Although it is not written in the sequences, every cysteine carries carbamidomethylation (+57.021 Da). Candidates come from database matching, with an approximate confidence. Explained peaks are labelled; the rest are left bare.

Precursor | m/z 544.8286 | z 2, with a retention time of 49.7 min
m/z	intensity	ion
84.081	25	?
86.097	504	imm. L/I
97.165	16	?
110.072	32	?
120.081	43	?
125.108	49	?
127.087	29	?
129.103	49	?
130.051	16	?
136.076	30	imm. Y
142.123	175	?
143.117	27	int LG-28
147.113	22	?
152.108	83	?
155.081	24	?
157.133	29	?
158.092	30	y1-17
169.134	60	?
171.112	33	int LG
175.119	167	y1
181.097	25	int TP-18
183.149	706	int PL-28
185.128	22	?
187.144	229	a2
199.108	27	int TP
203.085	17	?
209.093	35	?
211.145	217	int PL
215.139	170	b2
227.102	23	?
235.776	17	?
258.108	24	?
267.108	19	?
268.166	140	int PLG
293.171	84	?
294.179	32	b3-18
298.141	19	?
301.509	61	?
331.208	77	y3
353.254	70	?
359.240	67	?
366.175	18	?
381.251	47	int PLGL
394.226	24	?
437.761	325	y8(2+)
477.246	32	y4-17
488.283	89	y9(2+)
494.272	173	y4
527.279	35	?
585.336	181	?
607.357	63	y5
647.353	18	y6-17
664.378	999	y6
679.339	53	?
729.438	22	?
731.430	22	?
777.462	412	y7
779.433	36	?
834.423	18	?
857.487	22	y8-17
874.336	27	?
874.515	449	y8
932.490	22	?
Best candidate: LTPLGLYGVR (very strong, 99%)
Modified residues: none | Precursor error: +3.4 ppm | Intensity explained: 76% | Cleavages seen: 8 of 9 | Protein match: Uncharacterized protein (OGH68_08235, A0ABY6I3B2)
Probably co-isolated: ALLDHEVPGIPEAIR (3+, m/z 543.97): b2 185.128, y3 359.240, y5 585.336, b6 679.339, b9 932.490

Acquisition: organism=Streptomyces peucetius subsp. caesius. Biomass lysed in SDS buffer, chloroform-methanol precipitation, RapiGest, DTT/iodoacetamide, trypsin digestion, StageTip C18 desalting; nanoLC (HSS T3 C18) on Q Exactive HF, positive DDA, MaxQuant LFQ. The sample was digested using trypsin. The fragmentation method was HCD, and the measurements were made on Q Exactive HF.